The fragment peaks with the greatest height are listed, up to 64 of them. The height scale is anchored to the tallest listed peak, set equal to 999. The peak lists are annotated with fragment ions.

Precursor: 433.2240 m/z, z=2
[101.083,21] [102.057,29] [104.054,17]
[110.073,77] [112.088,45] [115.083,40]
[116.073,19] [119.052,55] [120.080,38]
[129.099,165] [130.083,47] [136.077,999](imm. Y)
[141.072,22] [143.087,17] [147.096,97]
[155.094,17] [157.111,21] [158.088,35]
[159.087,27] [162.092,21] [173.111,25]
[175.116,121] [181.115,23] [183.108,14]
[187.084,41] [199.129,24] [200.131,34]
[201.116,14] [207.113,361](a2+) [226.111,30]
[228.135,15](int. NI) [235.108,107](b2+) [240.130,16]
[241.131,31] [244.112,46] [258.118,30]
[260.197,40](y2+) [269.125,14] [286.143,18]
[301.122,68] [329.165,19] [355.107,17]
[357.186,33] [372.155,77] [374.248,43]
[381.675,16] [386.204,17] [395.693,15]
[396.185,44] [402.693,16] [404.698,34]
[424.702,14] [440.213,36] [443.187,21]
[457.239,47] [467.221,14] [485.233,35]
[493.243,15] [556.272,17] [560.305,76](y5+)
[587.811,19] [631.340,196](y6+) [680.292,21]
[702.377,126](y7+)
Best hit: YAAGENIK (high, 95%)
Modified residues: none; Elemental formula: C38H60N10O13; Mass error: -0.8 ppm; Explained intensity: 50%; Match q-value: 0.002

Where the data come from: The biological material was derived from Solanum tuberosum. Conditions of this sample: material: tuber tissue. Peptides were produced with trypsin as the protease. Spectrometer: Q Exactive.